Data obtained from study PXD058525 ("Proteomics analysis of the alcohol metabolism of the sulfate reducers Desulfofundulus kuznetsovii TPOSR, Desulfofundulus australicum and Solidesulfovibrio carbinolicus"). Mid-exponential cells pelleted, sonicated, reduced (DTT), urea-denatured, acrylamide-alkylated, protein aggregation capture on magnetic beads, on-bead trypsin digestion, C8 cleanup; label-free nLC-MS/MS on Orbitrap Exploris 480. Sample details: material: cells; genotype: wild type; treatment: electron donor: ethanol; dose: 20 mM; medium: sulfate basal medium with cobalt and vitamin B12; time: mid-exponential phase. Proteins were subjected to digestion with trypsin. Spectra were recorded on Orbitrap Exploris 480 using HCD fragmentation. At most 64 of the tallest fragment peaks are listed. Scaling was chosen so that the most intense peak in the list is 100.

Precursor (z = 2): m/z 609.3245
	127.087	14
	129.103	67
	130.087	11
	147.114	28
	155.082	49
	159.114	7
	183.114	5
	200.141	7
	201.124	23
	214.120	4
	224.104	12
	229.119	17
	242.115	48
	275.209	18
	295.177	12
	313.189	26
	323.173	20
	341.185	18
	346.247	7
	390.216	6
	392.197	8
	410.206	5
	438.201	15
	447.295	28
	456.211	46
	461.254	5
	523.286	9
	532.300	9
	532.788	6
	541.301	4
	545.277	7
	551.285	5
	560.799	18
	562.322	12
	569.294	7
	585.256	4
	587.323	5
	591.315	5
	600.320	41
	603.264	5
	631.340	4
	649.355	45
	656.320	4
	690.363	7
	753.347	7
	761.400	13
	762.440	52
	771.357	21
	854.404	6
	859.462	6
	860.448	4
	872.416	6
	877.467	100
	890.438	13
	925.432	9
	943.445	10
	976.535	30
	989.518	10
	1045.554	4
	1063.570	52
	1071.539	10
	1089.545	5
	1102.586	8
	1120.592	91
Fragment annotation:
ion	m/z
a(2)+	127.087
y(1)-H2O+	129.103
y(1)-NH3+	130.087
y(1)+	147.114
b(2)+	155.082
internal LS-H2O	183.114
internal AK	200.141
internal LS	201.124
a(3)+	214.120
b(3)-H2O+	224.104
internal DL	229.119
b(3)+	242.115
y(2)+	275.209
a(4)+	313.189
b(4)-H2O+	323.173
b(4)+	341.185
y(3)+	346.247
b(5)-H2O+	438.201
y(4)+	447.295
b(5)+	456.211
y(10)-H2O++	523.286
a(6)+	541.301
b(6)-H2O+	551.285
y(11)++	560.799
y(5)+	562.322
b(6)+	569.294
precursor-H2O++	600.320
y(6)-H2O+	631.340
y(6)+	649.355
b(8)-H2O+	753.347
y(7)+	762.440
b(8)+	771.357
y(8)-H2O+	859.462
y(8)-NH3+	860.448
y(8)+	877.467
b(10)-H2O+	925.432
b(10)+	943.445
y(9)+	976.535
y(10)-H2O+	1045.554
y(10)+	1063.570
b(11)+	1071.539
y(11)-H2O+	1102.586
y(11)+	1120.592
Suggested sequence: PGSVDLSDTAKK (99%)
Modified residues: none
Formula: C51H88N14O20
Calculated monoisotopic mass: 1216.6299 Da
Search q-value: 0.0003
Protein: Heterodisulfide reductase subunit A (C3Y92_17700, A0A4P6I4P8)
Protein positions: 103-114
Precursor neutral mass: 1216.634 Da
Specificity: one end was not made by the enzyme